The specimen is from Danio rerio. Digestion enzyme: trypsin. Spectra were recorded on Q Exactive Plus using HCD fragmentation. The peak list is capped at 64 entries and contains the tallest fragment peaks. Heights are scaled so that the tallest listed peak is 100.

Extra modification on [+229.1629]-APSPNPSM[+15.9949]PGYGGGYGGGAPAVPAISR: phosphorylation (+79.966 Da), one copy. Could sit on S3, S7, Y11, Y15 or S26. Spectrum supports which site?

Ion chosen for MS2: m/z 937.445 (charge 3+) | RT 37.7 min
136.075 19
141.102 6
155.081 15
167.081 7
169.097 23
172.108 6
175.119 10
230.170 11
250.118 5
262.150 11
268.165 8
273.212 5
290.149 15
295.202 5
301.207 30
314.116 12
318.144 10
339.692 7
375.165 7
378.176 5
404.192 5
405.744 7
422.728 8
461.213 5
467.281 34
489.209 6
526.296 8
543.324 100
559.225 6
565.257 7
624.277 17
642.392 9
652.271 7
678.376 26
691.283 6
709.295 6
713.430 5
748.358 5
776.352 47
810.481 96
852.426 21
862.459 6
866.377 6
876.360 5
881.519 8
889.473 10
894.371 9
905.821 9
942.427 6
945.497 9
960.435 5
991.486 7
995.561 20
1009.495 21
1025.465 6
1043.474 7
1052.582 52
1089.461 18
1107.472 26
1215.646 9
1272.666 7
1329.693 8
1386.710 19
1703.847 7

A fit to b3 at 565.257 and b5 at 776.352 is obtained with S3 and not with S7. For b5 at 776.352, y19++ at 852.426 and b8 at 1107.472, S3 gives a match and placement on Y11 gives none. On the basis of b5 at 776.352, y19++ at 852.426 and b8 at 1107.472, the site that fits is S3, not Y15. S3 is the site: [+229.1629]-APS[+79.9663]PNPSM[+15.9949]PGYGGGYGGGAPAVPAISR.

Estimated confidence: 99%
Peak annotations:
* 136.075 = Imm-Y
* 141.102 = internal-AP-CO
* 155.081 = internal-PG
* 169.097 = internal-AP
* 175.119 = y1
* 230.170 = whole tag
* 262.150 = y2
* 268.165 = internal-PAV
* 273.212 = a1
* 301.207 = b1
* 318.144 = internal-PGY
* 375.165 = internal-PGYG
* 405.744 = y8++
* 467.281 = b3-H3PO4
* 489.209 = internal-PGYGGG
* 526.296 = y5-NH3
* 543.324 = y5
* 565.257 = b3
* 642.392 = y6
* 678.376 = b5-H3PO4
* 713.430 = y7
* 748.358 = a5
* 776.352 = b5
* 810.481 = y8
* 852.426 = y19++
* 862.459 = b7-H3PO4
* 881.519 = y9
* 942.427 = b7-H2O
* 960.435 = b7
* 995.561 = y11
* 1009.495 = b8-H3PO4
* 1043.474 = b8-CH4SO
* 1052.582 = y12
* 1089.461 = b8-H2O
* 1107.472 = b8
* 1215.646 = y13
* 1272.666 = y14
* 1329.693 = y15
* 1386.710 = y16
* 1703.847 = y19